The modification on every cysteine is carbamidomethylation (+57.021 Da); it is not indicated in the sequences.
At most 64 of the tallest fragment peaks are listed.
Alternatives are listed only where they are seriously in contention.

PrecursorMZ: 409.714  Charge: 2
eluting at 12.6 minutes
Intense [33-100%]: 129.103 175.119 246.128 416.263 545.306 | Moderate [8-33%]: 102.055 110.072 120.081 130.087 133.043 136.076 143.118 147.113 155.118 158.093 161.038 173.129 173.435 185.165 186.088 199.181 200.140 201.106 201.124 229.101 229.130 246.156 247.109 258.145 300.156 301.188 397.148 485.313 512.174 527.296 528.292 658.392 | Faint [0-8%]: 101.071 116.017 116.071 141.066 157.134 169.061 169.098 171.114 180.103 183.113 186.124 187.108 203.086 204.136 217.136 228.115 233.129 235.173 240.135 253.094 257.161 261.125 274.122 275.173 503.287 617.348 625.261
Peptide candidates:
1) CLEGLAR [0.99]
Monoisotopic mass: 817.4116 Da | Share of listed intensity explained: 42% | Backbone bonds with an ion: 5 of 6 | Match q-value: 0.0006 | Stretches of unproven order: G4-L5
Identified fragments: y1 at 175.119; y2 at 246.156; y4 at 416.263; y5 at 545.306; y6 at 658.392; b2 at 274.122; y1-NH3 at 158.093; y2-NH3 at 229.130; y5-H2O at 527.296; a1 at 133.043; a2 at 246.128; int(LEG) at 300.156; imm. E at 102.055

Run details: This sample is of Arabidopsis thaliana origin. Sample conditions: strain: T87 cell line; material: cultured cells; genotype: stably expressing 3xFLAG-10xHis-NRPE1 and GFP; extract: anti-FLAG affinity purified Pol V complex; medium: JPL3 medium. The sample was digested using trypsin. Instrument and fragmentation method: Q Exactive, HCD.